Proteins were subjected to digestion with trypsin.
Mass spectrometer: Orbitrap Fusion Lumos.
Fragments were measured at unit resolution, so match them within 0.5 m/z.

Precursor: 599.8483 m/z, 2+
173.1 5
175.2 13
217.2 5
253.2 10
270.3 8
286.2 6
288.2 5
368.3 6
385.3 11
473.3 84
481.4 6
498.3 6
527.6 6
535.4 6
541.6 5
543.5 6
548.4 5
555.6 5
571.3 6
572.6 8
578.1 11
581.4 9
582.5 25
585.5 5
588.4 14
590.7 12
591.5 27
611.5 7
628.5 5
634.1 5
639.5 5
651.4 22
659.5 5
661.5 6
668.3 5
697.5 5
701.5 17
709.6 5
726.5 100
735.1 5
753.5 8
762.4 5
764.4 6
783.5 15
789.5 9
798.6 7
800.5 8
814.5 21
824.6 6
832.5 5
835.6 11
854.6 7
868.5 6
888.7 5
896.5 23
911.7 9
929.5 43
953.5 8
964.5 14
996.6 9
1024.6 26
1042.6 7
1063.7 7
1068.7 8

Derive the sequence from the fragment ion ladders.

The neutral mass calculated from the precursor m/z 599.8483 and charge 2+ is 1197.682 Da.

y ions in order from the C-terminus, measured from water plus a proton (19.018):
y1 175.2: +156.2 = R
y? 473.3: +298.1 = a gap of unknown composition
y? 588.4: +115.1 = D
y? 701.5: +113.1 = L/I
y? 814.5: +113.0 = L/I
y? 929.5: +115.0 = D
From: last y ion; to: whole peptide (MH+); difference: 269.2 = a gap that could be L/I + R

Start at 1.007 (a proton) and follow the b series from the N-terminus:
b2 270.3: +269.3 = a gap that could be L/I + R
b3 385.3: +115.0 = D
b4 498.3: +113.0 = L/I
b5 611.5: +113.2 = L/I
b6 726.5: +115.0 = D
b7 783.5: +57.0 = G
b8 896.5: +113.0 = L/I
b9 1024.6: +128.1 = K/Q
Gap from the last b ion to MH+ - H2O: 156.1 = R

That gives (269.3 Da)DLLDGL(K/Q)R; these steps do not settle the rest. Mass does not tell L from I, so L stands for either.

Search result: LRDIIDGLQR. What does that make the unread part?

Gap 269.3 -> LR (269.185)
Peptide mass: 1197.683 Da (calculated).

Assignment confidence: 99%
What each peak is:
- 726.5: b6
- 473.3: y4
- 929.5: y8
- 1024.6: b9
- 896.5: b8
- 814.5: y7
- 701.5: y6
- 783.5: b7
- 588.4: y5
- 175.2: y1
- 590.7: precursor-18(2+)
- 385.3: b3
- 253.2: b2-17
- 996.6: a9
- 1068.7: y9-17
- 270.3: b2
- 611.5: b5
- 498.3: b4
- 368.3: b3-17
- 481.4: b4-17
- 286.2: y2-17
- 571.3: y5-17